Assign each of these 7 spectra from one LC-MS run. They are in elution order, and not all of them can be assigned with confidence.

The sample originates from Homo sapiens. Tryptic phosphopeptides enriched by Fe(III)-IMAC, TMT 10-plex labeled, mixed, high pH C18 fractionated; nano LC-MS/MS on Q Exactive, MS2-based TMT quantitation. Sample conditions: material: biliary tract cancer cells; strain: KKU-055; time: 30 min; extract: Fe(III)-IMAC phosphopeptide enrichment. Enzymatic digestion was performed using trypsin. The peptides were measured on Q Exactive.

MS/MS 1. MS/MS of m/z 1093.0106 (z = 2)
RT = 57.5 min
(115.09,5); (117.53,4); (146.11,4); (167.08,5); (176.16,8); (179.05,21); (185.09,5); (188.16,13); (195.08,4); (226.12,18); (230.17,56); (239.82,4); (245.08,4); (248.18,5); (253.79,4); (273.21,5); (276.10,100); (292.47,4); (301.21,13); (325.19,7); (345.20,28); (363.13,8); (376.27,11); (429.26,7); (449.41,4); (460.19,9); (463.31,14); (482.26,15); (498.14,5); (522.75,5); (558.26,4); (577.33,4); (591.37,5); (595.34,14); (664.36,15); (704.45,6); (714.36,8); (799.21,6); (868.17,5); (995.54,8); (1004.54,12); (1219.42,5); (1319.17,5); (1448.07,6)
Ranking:
#1 (tmt)-AQST(ph)DSLGTSGS(ph)LQSK(tmt), 15%
#2 (tmt)-AQS(ph)TDSLGTSGS(ph)LQSK(tmt), 10%
#3 (tmt)-AQST(ph)DS(ph)LGTSGSLQSK(tmt), 10%
#4 (tmt)-AQST(ph)DSLGTS(ph)GSLQSK(tmt), 10%
The fragments leave the site open.
Neutral mass: 2184.007 Da
Fragment annotation under the best match:
(115.09,5) (unassigned); (117.53,4) (unassigned); (146.11,4) (unassigned); (167.08,5) (unassigned); (176.16,8) (unassigned); (179.05,21) (unassigned); (185.09,5) (unassigned); (188.16,13) (unassigned); (195.08,4) (unassigned); (226.12,18) (unassigned); (230.17,56) (tag ion); (239.82,4) (unassigned); (245.08,4) (unassigned); (248.18,5) (unassigned); (253.79,4) (unassigned); (273.21,5) (a1); (276.10,100) (unassigned); (292.47,4) (unassigned); (301.21,13) (b1); (325.19,7) (unassigned); (345.20,28) (unassigned); (363.13,8) (unassigned); (376.27,11) (y1); (429.26,7) (b2); (449.41,4) (unassigned); (460.19,9) (unassigned); (463.31,14) (y2); (482.26,15) (unassigned); (498.14,5) (unassigned); (522.75,5) (unassigned); (558.26,4) (unassigned); (577.33,4) (unassigned); (591.37,5) (y3); (595.34,14) (unassigned); (664.36,15) (unassigned); (704.45,6) (y4); (714.36,8) (b5-H3PO4); (799.21,6) (unassigned); (868.17,5) (unassigned); (995.54,8) (unassigned); (1004.54,12) (unassigned); (1219.42,5) (unassigned); (1319.17,5) (unassigned); (1448.07,6) (unassigned)

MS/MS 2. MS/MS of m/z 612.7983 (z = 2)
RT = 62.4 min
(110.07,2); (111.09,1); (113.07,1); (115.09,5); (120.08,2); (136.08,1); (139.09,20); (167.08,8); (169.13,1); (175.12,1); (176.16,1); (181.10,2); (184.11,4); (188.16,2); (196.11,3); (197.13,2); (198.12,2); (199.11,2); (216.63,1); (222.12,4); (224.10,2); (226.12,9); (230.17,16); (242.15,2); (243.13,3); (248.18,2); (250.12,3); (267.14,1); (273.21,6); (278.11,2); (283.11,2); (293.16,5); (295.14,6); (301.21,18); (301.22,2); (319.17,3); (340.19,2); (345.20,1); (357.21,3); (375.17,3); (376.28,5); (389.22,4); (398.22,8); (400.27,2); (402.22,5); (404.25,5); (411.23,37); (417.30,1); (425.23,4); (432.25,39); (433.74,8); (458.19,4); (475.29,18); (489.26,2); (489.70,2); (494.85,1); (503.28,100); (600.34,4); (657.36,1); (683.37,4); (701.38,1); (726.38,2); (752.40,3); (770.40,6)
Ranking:
#1 (tmt)-AMAPTS(ph)PQI, 98%
Intensity explained: 57%
Neutral mass: 1223.582 Da
Residues the ladder does not order: P7-I9
Fragment annotation:
(110.07,2) (unassigned); (111.09,1) (unassigned); (113.07,1) (unassigned); (115.09,5) (unassigned); (120.08,2) (unassigned); (136.08,1) (unassigned); (139.09,20) (unassigned); (167.08,8) (unassigned); (169.13,1) (unassigned); (175.12,1) (unassigned); (176.16,1) (unassigned); (181.10,2) (int(PT-H2O)); (184.11,4) (unassigned); (188.16,2) (unassigned); (196.11,3) (unassigned); (197.13,2) (unassigned); (198.12,2) (int(PQ-CO)); (199.11,2) (int(PT)); (216.63,1) (unassigned); (222.12,4) (unassigned); (224.10,2) (unassigned); (226.12,9) (int(PQ)); (230.17,16) (tag ion); (242.15,2) (y2-H2O); (243.13,3) (y2-NH3); (248.18,2) (unassigned); (250.12,3) (unassigned); (267.14,1) (unassigned); (273.21,6) (a1); (278.11,2) (unassigned); (283.11,2) (unassigned); (293.16,5) (unassigned); (295.14,6) (unassigned); (301.21,18) (b1); (301.22,2) (unassigned); (319.17,3) (unassigned); (340.19,2) (y3-NH3); (345.20,1) (unassigned); (357.21,3) (y3); (375.17,3) (unassigned); (376.28,5) (unassigned); (389.22,4) (unassigned); (398.22,8) (unassigned); (400.27,2) (unassigned); (402.22,5) (unassigned); (404.25,5) (a2); (411.23,37) (unassigned); (417.30,1) (unassigned); (425.23,4) (unassigned); (432.25,39) (b2); (433.74,8) (unassigned); (458.19,4) (unassigned); (475.29,18) (a3); (489.26,2) (unassigned); (489.70,2) (unassigned); (494.85,1) (unassigned); (503.28,100) (b3); (600.34,4) (b4); (657.36,1) (unassigned); (683.37,4) (b5-H2O); (701.38,1) (b5); (726.38,2) (unassigned); (752.40,3) (unassigned); (770.40,6) (b6-H3PO4)

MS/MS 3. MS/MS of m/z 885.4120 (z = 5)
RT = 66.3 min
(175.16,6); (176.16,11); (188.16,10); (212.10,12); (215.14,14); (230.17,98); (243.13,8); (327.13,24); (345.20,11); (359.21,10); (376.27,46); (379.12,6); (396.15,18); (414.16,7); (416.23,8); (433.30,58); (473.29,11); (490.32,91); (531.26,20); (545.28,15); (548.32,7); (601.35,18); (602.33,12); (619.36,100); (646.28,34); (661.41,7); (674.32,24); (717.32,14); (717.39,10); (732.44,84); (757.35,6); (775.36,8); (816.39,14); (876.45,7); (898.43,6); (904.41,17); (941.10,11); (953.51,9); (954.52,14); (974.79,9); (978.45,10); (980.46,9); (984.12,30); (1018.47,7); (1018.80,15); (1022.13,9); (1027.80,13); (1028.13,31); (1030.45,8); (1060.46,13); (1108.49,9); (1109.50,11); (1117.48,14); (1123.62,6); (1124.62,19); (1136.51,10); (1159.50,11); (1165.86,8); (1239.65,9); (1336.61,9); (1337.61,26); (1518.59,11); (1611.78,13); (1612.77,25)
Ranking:
#1 (tmt)-EGEETEGS(ph)EEDDK(tmt)ENDK(tmt)TEEMPNDSVLENK(tmt), 90%
#2 (tmt)-EGEETEGSEEDDK(tmt)ENDK(tmt)TEEMPNDS(ph)VLENK(tmt), 5%
The fragments leave the site open.
Intensity explained: 55%
Neutral mass: 4422.024 Da
Residues the ladder does not order: G7-M21, P22-V26
Fragment annotation under the best match:
(175.16,6) (unassigned); (176.16,11) (unassigned); (188.16,10) (unassigned); (212.10,12) (int(PN)); (215.14,14) (int(LE-CO)); (230.17,98) (tag ion); (243.13,8) (int(LE)); (327.13,24) (int(PND)); (345.20,11) (unassigned); (359.21,10) (b1); (376.27,46) (y1); (379.12,6) (unassigned); (396.15,18) (unassigned); (414.16,7) (int(PNDS)); (416.23,8) (b2); (433.30,58) (unassigned); (473.29,11) (y2-NH3); (490.32,91) (y2); (531.26,20) (unassigned); (545.28,15) (b3); (548.32,7) (unassigned); (601.35,18) (y3-H2O); (602.33,12) (y3-NH3); (619.36,100) (y3); (646.28,34) (unassigned); (661.41,7) (unassigned); (674.32,24) (b4); (717.32,14) (unassigned); (717.39,10) (unassigned); (732.44,84) (y4); (757.35,6) (b5-H2O); (775.36,8) (b5); (816.39,14) (unassigned); (876.45,7) (unassigned); (898.43,6) (unassigned); (904.41,17) (b6); (941.10,11) (unassigned); (953.51,9) (unassigned); (954.52,14) (unassigned); (974.79,9) (unassigned); (978.45,10) (unassigned); (980.46,9) (unassigned); (984.12,30) (unassigned); (1018.47,7) (unassigned); (1018.80,15) (unassigned); (1022.13,9) (unassigned); (1027.80,13) (unassigned); (1028.13,31) (unassigned); (1030.45,8) (b8-H3PO4); (1060.46,13) (b21 3+); (1108.49,9) (unassigned); (1109.50,11) (unassigned); (1117.48,14) (b16-H3PO4 2+); (1123.62,6) (unassigned); (1124.62,19) (unassigned); (1136.51,10) (unassigned); (1159.50,11) (unassigned); (1165.86,8) (unassigned); (1239.65,9) (unassigned); (1336.61,9) (y28 3+); (1337.61,26) (unassigned); (1518.59,11) (b12-H3PO4); (1611.78,13) (unassigned); (1612.77,25) (unassigned)
Likely interfering peptide: (tmt)-DADDAVYELDGK(tmt) [z=2] - y2 433.30, b3 531.26, y3 548.32, b4 646.28, y4 661.41, b5 717.32, b6 816.39, y6 953.51, b8 1108.49, y8 1123.62

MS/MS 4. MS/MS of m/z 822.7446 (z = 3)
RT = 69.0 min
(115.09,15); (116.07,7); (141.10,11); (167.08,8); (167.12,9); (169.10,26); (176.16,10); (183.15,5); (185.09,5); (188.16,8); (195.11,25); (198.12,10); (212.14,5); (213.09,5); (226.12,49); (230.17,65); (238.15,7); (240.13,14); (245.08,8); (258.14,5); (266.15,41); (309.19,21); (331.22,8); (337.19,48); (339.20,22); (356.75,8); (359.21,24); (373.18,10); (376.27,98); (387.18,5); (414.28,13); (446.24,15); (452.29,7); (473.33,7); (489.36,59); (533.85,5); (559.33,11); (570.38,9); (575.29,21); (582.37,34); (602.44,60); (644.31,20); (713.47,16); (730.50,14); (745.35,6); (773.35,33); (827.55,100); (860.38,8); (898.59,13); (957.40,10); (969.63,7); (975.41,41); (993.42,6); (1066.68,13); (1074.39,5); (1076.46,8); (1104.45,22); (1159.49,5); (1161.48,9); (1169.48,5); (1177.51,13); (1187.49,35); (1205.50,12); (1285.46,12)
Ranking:
#1 (tmt)-ESES(ph)ESDETPPAAPQLIK(tmt), 85%
Intensity explained: 79%
Neutral mass: 2465.212 Da
Residues the ladder does not order: S4-T9
Fragment annotation:
(115.09,15) (unassigned); (116.07,7) (unassigned); (141.10,11) (int(PA-CO)); (167.08,8) (unassigned); (167.12,9) (int(PP-CO)); (169.10,26) (int(PA)); (176.16,10) (unassigned); (183.15,5) (unassigned); (185.09,5) (unassigned); (188.16,8) (unassigned); (195.11,25) (int(PP)); (198.12,10) (int(PQ-CO)); (212.14,5) (unassigned); (213.09,5) (unassigned); (226.12,49) (int(PQ)); (230.17,65) (tag ion); (238.15,7) (unassigned); (240.13,14) (int(PAA)); (245.08,8) (int(DE)); (258.14,5) (unassigned); (266.15,41) (int(PPA)); (309.19,21) (unassigned); (331.22,8) (a1); (337.19,48) (int(PPAA)); (339.20,22) (int(PQL)); (356.75,8) (unassigned); (359.21,24) (b1); (373.18,10) (unassigned); (376.27,98) (y1); (387.18,5) (unassigned); (414.28,13) (y5 2+); (446.24,15) (b2); (452.29,7) (int(PQLI)); (473.33,7) (unassigned); (489.36,59) (y2); (533.85,5) (y8 2+); (559.33,11) (unassigned); (570.38,9) (unassigned); (575.29,21) (b3); (582.37,34) (y9 2+); (602.44,60) (y3); (644.31,20) (b4-H3PO4); (713.47,16) (y4-NH3); (730.50,14) (y4); (745.35,6) (unassigned); (773.35,33) (b5-H3PO4); (827.55,100) (y5); (860.38,8) (b6-H3PO4); (898.59,13) (y6); (957.40,10) (unassigned); (969.63,7) (y7); (975.41,41) (b7-H3PO4); (993.42,6) (unassigned); (1066.68,13) (y8); (1074.39,5) (unassigned); (1076.46,8) (unassigned); (1104.45,22) (b8-H3PO4); (1159.49,5) (unassigned); (1161.48,9) (unassigned); (1169.48,5) (unassigned); (1177.51,13) (unassigned); (1187.49,35) (unassigned); (1205.50,12) (b9-H3PO4); (1285.46,12) (b9-H2O)

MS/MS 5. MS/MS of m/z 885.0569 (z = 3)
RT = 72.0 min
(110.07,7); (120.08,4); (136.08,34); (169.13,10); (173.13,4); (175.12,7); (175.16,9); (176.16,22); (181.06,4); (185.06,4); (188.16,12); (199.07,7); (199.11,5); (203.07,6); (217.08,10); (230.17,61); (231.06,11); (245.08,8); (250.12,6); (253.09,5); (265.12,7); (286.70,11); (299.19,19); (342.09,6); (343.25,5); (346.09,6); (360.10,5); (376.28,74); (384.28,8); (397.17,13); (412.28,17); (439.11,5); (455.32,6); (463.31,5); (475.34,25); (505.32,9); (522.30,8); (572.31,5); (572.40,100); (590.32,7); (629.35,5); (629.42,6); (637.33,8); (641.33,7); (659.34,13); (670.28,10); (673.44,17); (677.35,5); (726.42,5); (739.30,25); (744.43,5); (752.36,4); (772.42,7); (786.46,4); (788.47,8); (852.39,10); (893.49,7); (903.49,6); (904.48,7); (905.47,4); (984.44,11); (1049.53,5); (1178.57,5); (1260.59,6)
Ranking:
#1 (tmt)-S(ph)LC(cam)SLNYEDDDEDDTPVK(tmt), 99%
Intensity explained: 67%
Neutral mass: 2652.149 Da
Residues the ladder does not order: L2-C3, S4-N6, Y7-E12
Fragment annotation:
(110.07,7) (unassigned); (120.08,4) (unassigned); (136.08,34) (immonium Y); (169.13,10) (unassigned); (173.13,4) (unassigned); (175.12,7) (unassigned); (175.16,9) (unassigned); (176.16,22) (unassigned); (181.06,4) (unassigned); (185.06,4) (unassigned); (188.16,12) (unassigned); (199.07,7) (int(DT-H2O)); (199.11,5) (int(TP)); (203.07,6) (int(DD-CO)); (217.08,10) (int(DT)); (230.17,61) (tag ion); (231.06,11) (int(DD)); (245.08,8) (int(ED)); (250.12,6) (unassigned); (253.09,5) (unassigned); (265.12,7) (unassigned); (286.70,11) (y3 2+); (299.19,19) (unassigned); (342.09,6) (int(EDD-H2O)); (343.25,5) (unassigned); (346.09,6) (int(DDD)); (360.10,5) (int(EDD)); (376.28,74) (y1); (384.28,8) (unassigned); (397.17,13) (b1); (412.28,17) (b2-H3PO4); (439.11,5) (unassigned); (455.32,6) (unassigned); (463.31,5) (unassigned); (475.34,25) (y2); (505.32,9) (unassigned); (522.30,8) (unassigned); (572.31,5) (b3-H3PO4); (572.40,100) (y3); (590.32,7) (unassigned); (629.35,5) (unassigned); (629.42,6) (unassigned); (637.33,8) (unassigned); (641.33,7) (unassigned); (659.34,13) (b4-H3PO4); (670.28,10) (b3); (673.44,17) (y4); (677.35,5) (unassigned); (726.42,5) (unassigned); (739.30,25) (b4-H2O); (744.43,5) (unassigned); (752.36,4) (unassigned); (772.42,7) (b5-H3PO4); (786.46,4) (unassigned); (788.47,8) (y5); (852.39,10) (unassigned); (893.49,7) (unassigned); (903.49,6) (y6); (904.48,7) (unassigned); (905.47,4) (unassigned); (984.44,11) (b6); (1049.53,5) (b7-H3PO4); (1178.57,5) (b8-H3PO4); (1260.59,6) (unassigned)

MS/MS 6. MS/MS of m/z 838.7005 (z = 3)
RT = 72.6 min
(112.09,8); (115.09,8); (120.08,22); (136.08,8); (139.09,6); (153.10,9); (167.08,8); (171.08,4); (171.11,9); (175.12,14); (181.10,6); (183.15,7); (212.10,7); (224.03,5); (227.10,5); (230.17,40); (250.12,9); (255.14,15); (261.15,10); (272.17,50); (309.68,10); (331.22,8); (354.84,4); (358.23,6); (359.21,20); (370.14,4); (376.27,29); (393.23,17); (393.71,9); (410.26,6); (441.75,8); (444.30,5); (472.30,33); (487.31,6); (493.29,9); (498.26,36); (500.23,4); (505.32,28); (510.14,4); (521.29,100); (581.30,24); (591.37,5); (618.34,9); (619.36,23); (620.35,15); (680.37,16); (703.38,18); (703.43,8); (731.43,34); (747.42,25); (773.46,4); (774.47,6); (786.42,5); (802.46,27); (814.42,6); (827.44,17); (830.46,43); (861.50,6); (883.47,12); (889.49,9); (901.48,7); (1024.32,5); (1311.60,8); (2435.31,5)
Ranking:
#1 (tmt)-ELFQT(ph)PC(cam)TDNPTT(ph)DEK(tmt), 90%
#2 (tmt)-ELFQT(ph)PC(cam)TDNPT(ph)TDEK(tmt), 5%
The fragments leave the site open.
Intensity explained: 35%
Neutral mass: 2513.080 Da
Residues the ladder does not order: T5-N10, P11-T13
Fragment annotation under the best match:
(112.09,8) (unassigned); (115.09,8) (unassigned); (120.08,22) (immonium F); (136.08,8) (unassigned); (139.09,6) (unassigned); (153.10,9) (unassigned); (167.08,8) (unassigned); (171.08,4) (unassigned); (171.11,9) (unassigned); (175.12,14) (unassigned); (181.10,6) (unassigned); (183.15,7) (unassigned); (212.10,7) (unassigned); (224.03,5) (unassigned); (227.10,5) (unassigned); (230.17,40) (tag ion); (250.12,9) (unassigned); (255.14,15) (unassigned); (261.15,10) (unassigned); (272.17,50) (unassigned); (309.68,10) (unassigned); (331.22,8) (a1); (354.84,4) (unassigned); (358.23,6) (unassigned); (359.21,20) (b1); (370.14,4) (unassigned); (376.27,29) (y1); (393.23,17) (unassigned); (393.71,9) (unassigned); (410.26,6) (unassigned); (441.75,8) (unassigned); (444.30,5) (a2); (472.30,33) (b2); (487.31,6) (y2-H2O); (493.29,9) (unassigned); (498.26,36) (unassigned); (500.23,4) (y6 2+); (505.32,28) (y2); (510.14,4) (unassigned); (521.29,100) (unassigned); (581.30,24) (unassigned); (591.37,5) (a3); (618.34,9) (unassigned); (619.36,23) (b3); (620.35,15) (y3); (680.37,16) (unassigned); (703.38,18) (y4-H3PO4); (703.43,8) (unassigned); (731.43,34) (unassigned); (747.42,25) (b4); (773.46,4) (unassigned); (774.47,6) (unassigned); (786.42,5) (unassigned); (802.46,27) (unassigned); (814.42,6) (unassigned); (827.44,17) (unassigned); (830.46,43) (b5-H3PO4); (861.50,6) (unassigned); (883.47,12) (unassigned); (889.49,9) (unassigned); (901.48,7) (y6-H3PO4); (1024.32,5) (unassigned); (1311.60,8) (unassigned); (2435.31,5) (unassigned)

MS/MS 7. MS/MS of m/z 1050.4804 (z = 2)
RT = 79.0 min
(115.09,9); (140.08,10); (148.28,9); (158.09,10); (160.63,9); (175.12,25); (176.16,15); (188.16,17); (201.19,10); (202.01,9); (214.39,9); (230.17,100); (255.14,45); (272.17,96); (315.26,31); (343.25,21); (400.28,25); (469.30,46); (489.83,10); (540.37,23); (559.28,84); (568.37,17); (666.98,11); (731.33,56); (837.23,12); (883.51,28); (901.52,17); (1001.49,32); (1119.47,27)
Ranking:
#1 (tmt)-LGS(ph)VSLDLC(cam)DGDTGEPR, 98%
Intensity explained: 79%
Neutral mass: 2098.946 Da
Residues the ladder does not order: S3-D7, L8-D10, G11-D12, T13-E15
Fragment annotation:
(115.09,9) (unassigned); (140.08,10) (unassigned); (148.28,9) (unassigned); (158.09,10) (y1-NH3); (160.63,9) (unassigned); (175.12,25) (y1); (176.16,15) (unassigned); (188.16,17) (unassigned); (201.19,10) (unassigned); (202.01,9) (unassigned); (214.39,9) (unassigned); (230.17,100) (tag ion); (255.14,45) (y2-NH3); (272.17,96) (y2); (315.26,31) (a1); (343.25,21) (b1); (400.28,25) (b2); (469.30,46) (b3-H3PO4); (489.83,10) (unassigned); (540.37,23) (unassigned); (559.28,84) (y5); (568.37,17) (b4-H3PO4); (666.98,11) (unassigned); (731.33,56) (y7); (837.23,12) (unassigned); (883.51,28) (b7-H3PO4); (901.52,17) (unassigned); (1001.49,32) (prec-H3PO4 2+); (1119.47,27) (y10)